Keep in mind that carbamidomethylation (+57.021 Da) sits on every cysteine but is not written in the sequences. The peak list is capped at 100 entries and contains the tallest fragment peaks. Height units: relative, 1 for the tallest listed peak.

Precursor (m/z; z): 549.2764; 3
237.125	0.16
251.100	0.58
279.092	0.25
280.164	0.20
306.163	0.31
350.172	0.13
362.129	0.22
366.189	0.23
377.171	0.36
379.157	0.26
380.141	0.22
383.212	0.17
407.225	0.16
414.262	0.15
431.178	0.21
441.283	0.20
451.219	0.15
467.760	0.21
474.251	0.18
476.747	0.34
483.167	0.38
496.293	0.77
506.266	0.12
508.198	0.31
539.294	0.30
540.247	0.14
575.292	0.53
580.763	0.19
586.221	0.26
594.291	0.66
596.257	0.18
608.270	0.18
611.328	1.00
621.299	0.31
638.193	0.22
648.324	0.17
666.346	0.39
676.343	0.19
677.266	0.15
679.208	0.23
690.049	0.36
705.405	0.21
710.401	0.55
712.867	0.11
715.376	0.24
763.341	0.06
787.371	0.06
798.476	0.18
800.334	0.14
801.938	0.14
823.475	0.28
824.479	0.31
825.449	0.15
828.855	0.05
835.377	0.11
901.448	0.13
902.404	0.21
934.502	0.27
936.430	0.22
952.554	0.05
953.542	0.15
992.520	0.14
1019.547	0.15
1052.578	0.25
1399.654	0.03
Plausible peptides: {"TDVN[+0.9840]YTQLVDLHAR": "fairly high"}
Modified residues: deamidation on N4
Theoretical neutral mass: 1644.8107 Da
Backbone bonds with an ion: 8 of 13
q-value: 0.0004
Order not fixed by the main ion series: T1-D2, V3-N4, T6-Q7, H12-R14
Fragment matches: y5++ (306.16), y3-NH3 (366.19), int N[+0.9840]YT (380.14), y3 (383.21), b4 (431.18), y8-NH3++ (467.76), y4 (496.29), y5-NH3 (594.29), y5 (611.33), b6-H2O (677.27), y6 (710.40), y12++ (715.38), y7 (823.48), y8-NH3 (934.50), b8 (936.43), y9 (1052.58)

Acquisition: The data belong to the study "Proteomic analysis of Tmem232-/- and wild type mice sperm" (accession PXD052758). organism=Mus musculus. Recorded for this sample: material: sperm from caudal epididymis; time: 8 weeks old; multiplexed genotypes: Tmem232 knockout and wild type. Proteins were cut into peptides with trypsin. Instrument = timsTOF Pro. These are deconvoluted peaks, so an ion of higher charge, the precursor included, can appear at its 1+ m/z.